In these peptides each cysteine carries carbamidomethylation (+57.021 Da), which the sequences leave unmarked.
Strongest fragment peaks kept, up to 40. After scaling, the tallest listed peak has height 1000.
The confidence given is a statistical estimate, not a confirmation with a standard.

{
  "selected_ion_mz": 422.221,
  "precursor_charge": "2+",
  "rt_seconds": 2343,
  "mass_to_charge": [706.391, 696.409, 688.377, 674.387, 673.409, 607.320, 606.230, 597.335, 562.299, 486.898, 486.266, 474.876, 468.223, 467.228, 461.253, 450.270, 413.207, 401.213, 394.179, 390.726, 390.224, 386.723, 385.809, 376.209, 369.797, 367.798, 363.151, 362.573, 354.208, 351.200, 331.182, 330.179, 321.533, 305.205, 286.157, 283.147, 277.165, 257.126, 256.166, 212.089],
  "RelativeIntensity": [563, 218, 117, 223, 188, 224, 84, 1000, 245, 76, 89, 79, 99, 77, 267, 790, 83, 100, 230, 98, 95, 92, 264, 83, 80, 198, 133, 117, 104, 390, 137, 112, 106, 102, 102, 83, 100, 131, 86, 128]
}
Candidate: M(ox)VFVGFK [high, 99%]
Chemical formula: C41H62N8O9S
Matched intensity: 39%
Backbone bonds with an ion: 4 of 6
Protein: hyaluronoglucosaminidase (CEMIP, A0A3Q1NM28)
Taxon: Bos taurus
Neutral mass: 842.427 Da
Identified fragments:
b(3)-CH4SO: 330.18
y(3): 351.20
p-CH4SO²⁺: 390.22
b(3): 394.18
y(4): 450.27
b(5)-CH4SO: 486.27
y(5): 597.34
y(6): 696.41

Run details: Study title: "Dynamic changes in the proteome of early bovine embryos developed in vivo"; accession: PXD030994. Origin (species): Bos taurus. Sample conditions: strain: Holstein (donor dams); material: pooled embryos; setting: developed in vivo; time: 8-12 cell stage. The digestion used trypsin. Data acquired on timsTOF Pro.